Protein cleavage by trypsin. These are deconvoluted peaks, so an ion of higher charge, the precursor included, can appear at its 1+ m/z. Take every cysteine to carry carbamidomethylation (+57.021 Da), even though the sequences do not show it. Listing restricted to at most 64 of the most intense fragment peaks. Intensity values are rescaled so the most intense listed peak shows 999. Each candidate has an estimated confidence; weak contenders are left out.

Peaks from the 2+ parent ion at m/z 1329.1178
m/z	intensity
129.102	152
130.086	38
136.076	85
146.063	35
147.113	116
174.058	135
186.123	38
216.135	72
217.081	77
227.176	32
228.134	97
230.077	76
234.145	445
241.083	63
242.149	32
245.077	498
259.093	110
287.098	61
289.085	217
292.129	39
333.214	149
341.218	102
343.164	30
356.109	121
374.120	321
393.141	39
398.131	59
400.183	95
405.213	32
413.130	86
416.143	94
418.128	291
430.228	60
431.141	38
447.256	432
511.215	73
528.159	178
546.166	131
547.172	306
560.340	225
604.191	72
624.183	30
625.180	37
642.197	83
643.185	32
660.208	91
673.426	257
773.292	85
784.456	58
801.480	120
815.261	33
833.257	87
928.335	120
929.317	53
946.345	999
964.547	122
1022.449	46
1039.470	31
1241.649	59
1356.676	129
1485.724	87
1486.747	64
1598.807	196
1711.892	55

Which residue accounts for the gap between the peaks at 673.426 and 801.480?
The gap is 128.054, which matches glutamine (Q), residue mass 128.059.

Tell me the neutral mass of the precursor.
Result 2656.221 Da; calc: (m/z − 1.00728) × 2.

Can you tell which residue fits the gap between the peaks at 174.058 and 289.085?
The gap comes to 115.027. The residue that fits is aspartate (D), residue mass 115.027.

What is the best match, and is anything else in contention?
[Acetyl]-MDEEGDNLLLEDNYYQLLNVSK - near certain

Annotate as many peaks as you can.
- 147.11: y1
- 234.15: y2
- 333.21: y3
- 447.26: y4
- 560.34: y5
- 673.43: y6
- 801.48: y7
- 964.55: y8
- 1241.65: y10
- 1356.68: y11
- 1485.72: y12
- 1598.81: y13
- 1711.89: y14
- 174.06: b1
- 289.09: b2
- 418.13: b3
- 547.17: b4
- 604.19: b5
- 833.26: b7
- 946.35: b8
- 129.10: y1-18
- 130.09: y1-17
- 216.14: y2-18
- 430.23: y4-17
- 784.46: y7-17
- 928.34: b8-18
- 929.32: b8-17
- 146.06: a1
- 217.08: int DE-28
- 227.18: int LL
- 228.13: int NL
- 230.08: int DN
- 241.08: int EE-18
- 242.15: int QL
- 245.08: int DE
- 259.09: int EE
- 287.10: int GDN
- 292.13: int YQ
- 341.22: int NLL
- 343.16: int DNL
- 356.11: int DEE-18
- 374.12: int DEE
- 393.14: int DNY
- 400.18: int GDNL
- 405.21: int YQL
- 416.14: int EGDN
- 431.14: int DEEG
- 136.08: imm(Y)

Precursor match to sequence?
Calculation gives m/z 1329.1180, hence an error of -0.1 ppm.

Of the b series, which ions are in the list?
b1, b2, b3, b4, b5, b7 and b8.